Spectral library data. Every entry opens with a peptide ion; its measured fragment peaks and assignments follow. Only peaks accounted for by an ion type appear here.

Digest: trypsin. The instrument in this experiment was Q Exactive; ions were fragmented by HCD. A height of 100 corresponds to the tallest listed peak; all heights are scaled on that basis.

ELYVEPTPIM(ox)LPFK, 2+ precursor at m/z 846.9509
1059.593; I=100 <y(9)>
136.076; I=73 <imm Y>
243.134; I=61 <b(2)>
406.198; I=58 <b(3)>
215.139; I=36 <a(2)>
995.594; I=36 <y(9)-CH4SO>
861.492; I=32 <y(7)>
1188.635; I=30 <y(10)>
388.187; I=30 <b(3)-H2O>
235.144; I=27 <int(YV-CO)>
263.139; I=20 <int(YV)>
129.103; I=19 <y(1)-H2O>
229.118; I=16 <int(VE)>
391.235; I=15 <y(3)>
392.182; I=14 <int(YVE)>
505.265; I=13 <b(4)>
1170.624; I=13 <y(10)-H2O>
1287.707; I=13 <y(11)>
120.081; I=13 <imm F>
201.124; I=12 <int(VE-CO)>
651.356; I=11 <y(5)>
669.370; I=11 <int(PTPIM(ox)L)>
487.256; I=10 <b(4)-H2O>
431.249; I=10 <y(7)^2>
477.270; I=9 <a(4)>
530.301; I=9 <y(9)^2>
1124.641; I=8 <y(10)-CH4SO>
225.124; I=7 <b(2)-H2O>
199.108; I=7 <int(PT)>
504.320; I=7 <y(4)>
471.263; I=7 <int(PIM(ox)L)>
1041.580; I=7 <y(9)-H2O>
634.315; I=6 <b(5)>
Confidence: 99%

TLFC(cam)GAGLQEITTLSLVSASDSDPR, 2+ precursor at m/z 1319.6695
272.172; I=100 <y(2)>
834.359; I=40 <y(8)>
1133.545; I=29 <y(11)>
1448.724; I=26 <y(14)>
933.429; I=18 <y(9)>
1818.908; I=13 <y(17)>
1690.854; I=12 <y(16)>
1347.674; I=11 <y(13)>
1561.811; I=11 <y(15)>
676.287; I=11 <y(6)>
1046.514; I=11 <y(10)>
1077.503; I=11 <b(10)>
1246.627; I=11 <y(12)>
1989.028; I=10 <y(19)>
820.403; I=9 <b(8)>
747.326; I=9 <y(7)>
689.307; I=9 <b(7)-H2O>
1190.592; I=8 <b(11)>
802.392; I=8 <b(8)-H2O>
474.232; I=6 <y(4)>
948.465; I=6 <b(9)>
1310.646; I=6 <prec-H2O^2>
1172.580; I=6 <b(11)-H2O>
930.449; I=5 <b(9)-H2O>
632.280; I=5 <b(6)-H2O>
215.139; I=4 <b(2)>
650.295; I=4 <b(6)>
792.410; I=4 <a(8)>
1488.749; I=4 <b(14)-NH3>
589.255; I=4 <y(5)>
1801.891; I=4 <y(17)-NH3>
1059.500; I=4 <b(10)-H2O>
1374.670; I=4 <b(13)-H2O>
1273.627; I=4 <b(12)-H2O>
Confidence: 90%

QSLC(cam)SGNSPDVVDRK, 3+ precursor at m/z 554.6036
414.733; I=100 <y(7)^2>
828.458; I=99 <y(7)>
587.297; I=92 <y(11)^2>
667.314; I=75 <y(12)^2>
129.103; I=62 <y(1)-H2O>
517.310; I=52 <y(4)>
548.600; I=51 <prec-H2O^3>
133.043; I=48 <imm C(cam)>
616.379; I=44 <y(5)>
731.410; I=43 <y(6)>
147.113; I=41 <y(1)>
303.214; I=39 <y(2)>
543.783; I=36 <y(10)^2>
458.251; I=31 <y(8)^2>
418.242; I=28 <y(3)>
578.790; I=28 <y(11)-NH3^2>
578.292; I=28 <y(11)-H2O^2>
729.295; I=27 <b(7)-H2O>
816.324; I=24 <b(8)-H2O>
329.183; I=22 <b(3)>
216.098; I=22 <b(2)>
312.155; I=21 <b(3)-NH3>
658.802; I=21 <y(12)-NH3^2>
658.310; I=20 <y(12)-H2O^2>
723.855; I=19 <y(13)^2>
915.490; I=19 <y(8)>
130.087; I=19 <y(1)-NH3>
Confidence: 99%